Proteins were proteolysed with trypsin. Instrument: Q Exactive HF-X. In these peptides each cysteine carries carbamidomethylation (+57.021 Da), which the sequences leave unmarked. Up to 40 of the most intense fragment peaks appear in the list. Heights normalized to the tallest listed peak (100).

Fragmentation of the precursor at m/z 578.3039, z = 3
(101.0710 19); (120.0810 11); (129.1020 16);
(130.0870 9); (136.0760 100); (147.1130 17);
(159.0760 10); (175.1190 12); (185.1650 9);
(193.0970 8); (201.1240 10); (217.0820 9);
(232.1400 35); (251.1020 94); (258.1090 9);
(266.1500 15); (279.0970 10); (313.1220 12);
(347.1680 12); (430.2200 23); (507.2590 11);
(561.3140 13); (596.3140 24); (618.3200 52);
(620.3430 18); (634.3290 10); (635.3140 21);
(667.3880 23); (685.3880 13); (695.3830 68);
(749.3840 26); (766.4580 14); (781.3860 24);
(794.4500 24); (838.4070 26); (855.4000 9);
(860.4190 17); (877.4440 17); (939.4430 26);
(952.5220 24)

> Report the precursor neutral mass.
Neutral mass: 1731.890 Da; formula: (m/z − 1.00728) × 3.

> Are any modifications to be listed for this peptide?
None to report.

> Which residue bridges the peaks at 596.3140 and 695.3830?
For a gap of 99.0690, the match is valine (V), with residue mass 99.0684.

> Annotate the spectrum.
y(1) (175.1190); y(2) (232.1400); y(3) (347.1680); y(6) (618.3200); y(7) (781.3860); y(8) (838.4070); y(9) (939.4430); b(6) (596.3140); b(7) (695.3830); b(8) (794.4500); b(10) (952.5220); a(7) (667.3880); a(8) (766.4580); internal-TG (159.0760); internal-VT (201.1240); immonium Y (136.0760)

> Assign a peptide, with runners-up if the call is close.
RPLGDGVVTGYGTIDGR, 0.99
Apparently also in the isolation window: DYQELM(+15.99)NVK (2+, m/z 578.27): y(1) (147.1130); b(2) (279.0970); y(4) (507.2590); y(5) (620.3430); y(6) (749.3840); y(7) (877.4440)